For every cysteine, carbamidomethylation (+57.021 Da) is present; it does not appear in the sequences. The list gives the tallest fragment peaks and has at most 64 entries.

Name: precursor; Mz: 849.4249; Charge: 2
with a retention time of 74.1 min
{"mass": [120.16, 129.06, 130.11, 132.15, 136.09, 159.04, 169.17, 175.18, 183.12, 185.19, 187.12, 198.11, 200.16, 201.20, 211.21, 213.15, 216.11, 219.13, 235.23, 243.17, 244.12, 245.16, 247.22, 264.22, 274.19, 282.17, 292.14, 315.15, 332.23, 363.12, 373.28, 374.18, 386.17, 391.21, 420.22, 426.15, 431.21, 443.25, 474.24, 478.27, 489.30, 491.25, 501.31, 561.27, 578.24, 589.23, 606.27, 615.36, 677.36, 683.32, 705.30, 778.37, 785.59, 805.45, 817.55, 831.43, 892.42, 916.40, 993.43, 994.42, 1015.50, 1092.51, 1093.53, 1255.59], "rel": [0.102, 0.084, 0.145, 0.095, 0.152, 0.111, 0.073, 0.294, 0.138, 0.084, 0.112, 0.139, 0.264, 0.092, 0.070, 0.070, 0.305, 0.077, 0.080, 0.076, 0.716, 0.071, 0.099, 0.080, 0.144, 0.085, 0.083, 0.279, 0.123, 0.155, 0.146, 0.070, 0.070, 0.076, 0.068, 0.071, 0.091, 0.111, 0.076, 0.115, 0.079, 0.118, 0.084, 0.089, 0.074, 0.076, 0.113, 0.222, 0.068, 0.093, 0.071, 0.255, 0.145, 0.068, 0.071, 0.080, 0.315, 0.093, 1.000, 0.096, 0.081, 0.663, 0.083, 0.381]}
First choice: GWAQYVTNYNQVVR (prob. 99%)
Molecular formula: C77H112N22O22
Monoisotopic mass: 1696.8322 Da
Mass error: +1.8 ppm
Explained intensity: 60%
Backbone bonds with an ion: 12 of 13
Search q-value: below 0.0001
Taxon: Salmonella phage
Observed mass: 1696.835 Da
Marked peaks: {"136.09": "immonium Y", "159.04": "immonium W", "175.18": "y1", "216.11": "a2", "244.12": "b2", "274.19": "y2", "315.15": "b3", "373.28": "y3", "426.15": "b4-17", "443.25": "b4", "501.31": "y4", "578.24": "a5", "589.23": "b5-17", "606.27": "b5", "615.36": "y5", "677.36": "a6", "705.30": "b6", "778.37": "y6", "892.42": "y7", "993.43": "y8", "994.42": "y8 isotope", "1092.51": "y9", "1093.53": "y9 isotope", "1255.59": "y10"}

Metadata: Sample origin: Salmonella phage SPN3US. Recorded for this sample: material: cells; medium: M9CA medium with glucose. The proteins underwent trypsin digestion. Measured on Orbitrap Fusion Lumos. Expect fragment mass errors of up to 0.5 m/z.